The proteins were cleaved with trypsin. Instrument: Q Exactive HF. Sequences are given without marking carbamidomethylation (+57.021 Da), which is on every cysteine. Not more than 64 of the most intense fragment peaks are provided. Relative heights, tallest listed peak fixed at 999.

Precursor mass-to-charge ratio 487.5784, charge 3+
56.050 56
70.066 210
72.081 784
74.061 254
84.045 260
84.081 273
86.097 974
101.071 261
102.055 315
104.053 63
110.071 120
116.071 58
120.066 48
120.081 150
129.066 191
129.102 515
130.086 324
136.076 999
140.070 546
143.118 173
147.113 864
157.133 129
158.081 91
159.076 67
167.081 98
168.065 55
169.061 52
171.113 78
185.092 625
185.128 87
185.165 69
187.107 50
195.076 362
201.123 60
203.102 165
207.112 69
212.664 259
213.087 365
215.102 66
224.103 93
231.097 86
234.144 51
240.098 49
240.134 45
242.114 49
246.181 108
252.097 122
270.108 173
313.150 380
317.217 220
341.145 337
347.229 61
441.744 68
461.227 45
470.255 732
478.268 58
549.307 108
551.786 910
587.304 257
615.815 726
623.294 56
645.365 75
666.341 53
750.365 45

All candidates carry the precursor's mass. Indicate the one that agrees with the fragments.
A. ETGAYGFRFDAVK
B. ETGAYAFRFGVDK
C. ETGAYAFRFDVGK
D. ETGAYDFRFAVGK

Pick A, ETGAYGFRFDAVK. Counting the matched b and y ions gives 11 for A, 8 for B, 8 for C and 8 for D.

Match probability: 99%
Peak identities:
ion	m/z
V immonium	72.081
y1 2+	74.061
E-H2O immonium	84.045
K-NH3 immonium	84.081
int. GA-CO	101.071
a1	102.055
F immonium	120.081
int. GA	129.066
y1-H2O	129.102
y1-NH3	130.086
Y immonium	136.076
int. AV-CO	143.118
y1	147.113
int. TG	159.076
int. AV	171.113
a2	203.102
b2-H2O	213.087
b2	231.097
y2	246.181
b3-H2O	270.108
y3	317.217
b4-H2O	341.145
y7 2+	441.744
y8 2+	470.255
y9 2+	551.786
y10 2+	587.304
y11 2+	615.815
y12 2+	666.341